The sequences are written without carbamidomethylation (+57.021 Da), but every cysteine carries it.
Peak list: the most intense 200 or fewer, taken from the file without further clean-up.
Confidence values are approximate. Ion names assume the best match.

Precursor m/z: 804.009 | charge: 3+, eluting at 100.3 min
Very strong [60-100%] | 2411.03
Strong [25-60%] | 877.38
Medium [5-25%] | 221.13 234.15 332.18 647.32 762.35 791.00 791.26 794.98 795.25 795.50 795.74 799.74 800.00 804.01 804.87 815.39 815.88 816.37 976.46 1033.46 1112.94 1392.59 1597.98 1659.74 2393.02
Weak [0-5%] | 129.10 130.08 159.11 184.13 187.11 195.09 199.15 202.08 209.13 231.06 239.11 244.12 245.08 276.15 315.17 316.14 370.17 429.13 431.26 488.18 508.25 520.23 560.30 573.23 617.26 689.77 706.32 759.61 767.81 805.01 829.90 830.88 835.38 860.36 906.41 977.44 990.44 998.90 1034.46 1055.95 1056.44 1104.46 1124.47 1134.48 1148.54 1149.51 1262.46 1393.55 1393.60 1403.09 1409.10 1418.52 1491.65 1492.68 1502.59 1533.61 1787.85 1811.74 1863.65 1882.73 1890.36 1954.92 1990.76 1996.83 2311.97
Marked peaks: 431.26 (y4), 560.30 (y5), 762.35 (y7), 877.38 (y8), 976.46 (y9), 1033.46 (y10), 1392.59 (y13), 1491.65 (y14), 187.11 (b2), 1533.61 (b14), 129.10 (y1-H2O), 315.17 (y3-NH3), 860.36 (y8-NH3), 617.26 (b6-H2O), 159.11 (a2), 1034.46 (y10 M+1), 1393.60 (y13 M+1)
Best candidate: VSNNGYM[+15.9949]HVDEDGVDDSEVNAK
Match probability: 90%
Modifications: oxidation on M7 | Chemical formula: C97H148N28O42S | Calculated mass: 2409.0027 Da | Share of listed intensity explained: 19% | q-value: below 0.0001 | Observed mass: 2409.005 Da | Stretches of unproven order: V1-S2, N3-H8, D10-D12, D16-S17, V19-K22

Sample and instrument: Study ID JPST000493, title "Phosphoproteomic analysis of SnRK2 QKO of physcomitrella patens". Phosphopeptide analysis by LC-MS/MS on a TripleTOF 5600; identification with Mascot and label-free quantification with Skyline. The sample: organism: Physcomitrella patens. Proteolysis: trypsin. The instrument was TripleTOF 5600.